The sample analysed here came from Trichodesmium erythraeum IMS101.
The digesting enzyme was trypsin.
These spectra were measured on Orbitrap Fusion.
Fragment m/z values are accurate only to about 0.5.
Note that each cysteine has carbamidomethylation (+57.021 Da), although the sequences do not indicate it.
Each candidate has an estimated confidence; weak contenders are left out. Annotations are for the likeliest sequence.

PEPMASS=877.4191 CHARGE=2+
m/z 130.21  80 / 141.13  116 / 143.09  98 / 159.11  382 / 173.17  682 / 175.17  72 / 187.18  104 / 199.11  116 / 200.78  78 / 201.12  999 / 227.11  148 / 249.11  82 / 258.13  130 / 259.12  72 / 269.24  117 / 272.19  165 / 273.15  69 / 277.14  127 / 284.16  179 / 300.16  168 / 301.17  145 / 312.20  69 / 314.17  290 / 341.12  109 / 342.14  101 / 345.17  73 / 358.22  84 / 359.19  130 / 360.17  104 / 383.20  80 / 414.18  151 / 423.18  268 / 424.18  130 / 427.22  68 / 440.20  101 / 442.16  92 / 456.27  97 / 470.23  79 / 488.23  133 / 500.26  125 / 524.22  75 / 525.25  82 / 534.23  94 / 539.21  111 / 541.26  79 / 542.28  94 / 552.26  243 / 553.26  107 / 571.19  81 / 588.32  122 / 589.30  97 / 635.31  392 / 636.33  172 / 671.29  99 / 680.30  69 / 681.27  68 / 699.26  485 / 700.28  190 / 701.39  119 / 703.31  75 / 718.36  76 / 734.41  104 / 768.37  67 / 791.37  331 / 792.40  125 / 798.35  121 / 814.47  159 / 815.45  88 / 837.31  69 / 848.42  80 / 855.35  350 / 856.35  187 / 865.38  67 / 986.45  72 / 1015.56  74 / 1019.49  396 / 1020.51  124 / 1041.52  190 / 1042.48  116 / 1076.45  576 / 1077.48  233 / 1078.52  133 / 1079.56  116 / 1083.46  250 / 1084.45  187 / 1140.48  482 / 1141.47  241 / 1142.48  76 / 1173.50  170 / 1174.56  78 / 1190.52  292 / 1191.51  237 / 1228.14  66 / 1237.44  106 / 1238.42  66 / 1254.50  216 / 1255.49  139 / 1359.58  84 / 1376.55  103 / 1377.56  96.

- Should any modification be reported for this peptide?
  Reportable modification: yes; oxidation on M13.

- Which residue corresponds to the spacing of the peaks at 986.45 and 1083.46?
  The two peaks differ by 97.01; this matches proline (P), residue mass 97.05.

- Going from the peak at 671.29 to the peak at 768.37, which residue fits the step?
  The gap equals 97.08 and corresponds to proline (P), which has a residue mass of 97.05.

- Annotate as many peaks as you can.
  y3 423.18
y4 552.26
y5 699.26
y6 798.35
y7 855.35
y8 986.45
y9 1083.46
y9++ 542.28
y10 1140.48
y11 1254.50
b2 201.12
b3 314.17
b4 500.26
b6 671.29
b7 768.37
y1-NH3 130.21
y2-H2O 258.13
y4-H2O 534.23
y7-H2O 837.31
a2 173.17
immonium W 159.11
y4 M+1 553.26
y5 M+1 700.28
y7 M+1 856.35
y9 M+1 1084.45
y10 M+1 1141.47
y11 M+1 1255.49

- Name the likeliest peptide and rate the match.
  TVIWNGPMGVFEM[Oxidation]EK (0.99)

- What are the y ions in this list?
  y3, y4, y5, y6, y7, y8, y9, y10 and y11.

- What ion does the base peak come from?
  At m/z 201.12: b2, corresponding to the first 2 residues (TV), charge 1+.

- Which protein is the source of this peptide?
  Phosphoglycerate kinase (pgk, Q10Z46), residues 316 to 330.

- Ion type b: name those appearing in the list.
  b2, b3, b4, b6 and b7.